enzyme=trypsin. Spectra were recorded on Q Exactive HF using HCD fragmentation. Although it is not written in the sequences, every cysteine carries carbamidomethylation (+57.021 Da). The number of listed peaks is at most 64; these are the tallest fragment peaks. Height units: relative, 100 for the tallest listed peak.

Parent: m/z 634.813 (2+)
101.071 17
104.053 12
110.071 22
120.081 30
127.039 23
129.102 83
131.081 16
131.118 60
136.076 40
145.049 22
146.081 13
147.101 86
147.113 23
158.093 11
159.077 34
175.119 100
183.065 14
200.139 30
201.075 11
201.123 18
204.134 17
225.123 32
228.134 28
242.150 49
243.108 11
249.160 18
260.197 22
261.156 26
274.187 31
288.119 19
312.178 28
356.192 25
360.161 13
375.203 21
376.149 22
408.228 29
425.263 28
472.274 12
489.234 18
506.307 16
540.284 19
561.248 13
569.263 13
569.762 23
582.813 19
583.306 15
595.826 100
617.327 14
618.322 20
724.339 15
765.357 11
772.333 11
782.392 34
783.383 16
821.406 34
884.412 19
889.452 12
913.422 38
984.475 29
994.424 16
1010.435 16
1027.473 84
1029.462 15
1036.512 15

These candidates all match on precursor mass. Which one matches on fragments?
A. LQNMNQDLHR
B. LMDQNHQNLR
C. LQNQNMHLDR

The answer is A.

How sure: confident
Assigned peaks:
ion	m/z
y1	175.119
y8	1027.473
b2	242.150
y7	913.422
y6	782.392
b2-NH3	225.123
y3	425.263
y2	312.178
b3	356.192
y9-NH3^2+	569.762
Imm-H	110.071
y4	540.284
Imm-Q	101.071
y8-NH3	1010.435
y9-H2O^2+	569.263
Imm-M	104.053
y6-NH3	765.357
y1-NH3	158.093